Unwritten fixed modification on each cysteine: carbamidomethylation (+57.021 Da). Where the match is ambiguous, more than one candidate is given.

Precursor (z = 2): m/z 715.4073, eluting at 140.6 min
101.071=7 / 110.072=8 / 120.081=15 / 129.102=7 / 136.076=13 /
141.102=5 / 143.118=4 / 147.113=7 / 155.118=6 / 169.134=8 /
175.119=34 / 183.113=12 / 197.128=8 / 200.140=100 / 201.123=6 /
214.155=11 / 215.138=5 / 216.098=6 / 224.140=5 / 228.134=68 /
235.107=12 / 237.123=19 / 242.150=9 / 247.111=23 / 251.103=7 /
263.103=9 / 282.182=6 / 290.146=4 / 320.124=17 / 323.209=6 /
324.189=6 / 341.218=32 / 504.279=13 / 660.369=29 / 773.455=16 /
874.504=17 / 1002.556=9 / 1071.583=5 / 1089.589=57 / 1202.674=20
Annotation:
* 175.12 = y1
* 290.15 = y2
* 504.28 = y4
* 660.37 = y6
* 773.46 = y7
* 874.50 = y8
* 1002.56 = y9
* 1089.59 = y10
* 1202.67 = y11
* 228.13 = b2
* 341.22 = b3
* 1071.58 = y10-18
* 323.21 = b3-18
* 324.19 = b3-17
* 200.14 = a2
* 183.11 = int IS-18
* 197.13 = int TI-18
* 201.12 = int IS
* 215.14 = int TI
* 216.10 = int SQ
* 101.07 = Q immonium
Peptide call: NLISQTIGVTLDR (high, 99%)
Mods: none
Calculated mass: 1428.7936 Da
Mass error: +4.5 ppm
Backbone bonds with an ion: 9 of 12
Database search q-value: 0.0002
Taxon: Caenorhabditis elegans
Order not fixed by the main ion series: N1-L2, G8-V9, T10-L11

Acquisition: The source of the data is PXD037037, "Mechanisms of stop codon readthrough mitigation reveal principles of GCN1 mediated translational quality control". Species in the dataset: Caenorhabditis elegans and Homo sapiens. The protease used was trypsin. The peptide ions were fragmented by HCD; the mass spectrometer was Q Exactive HF.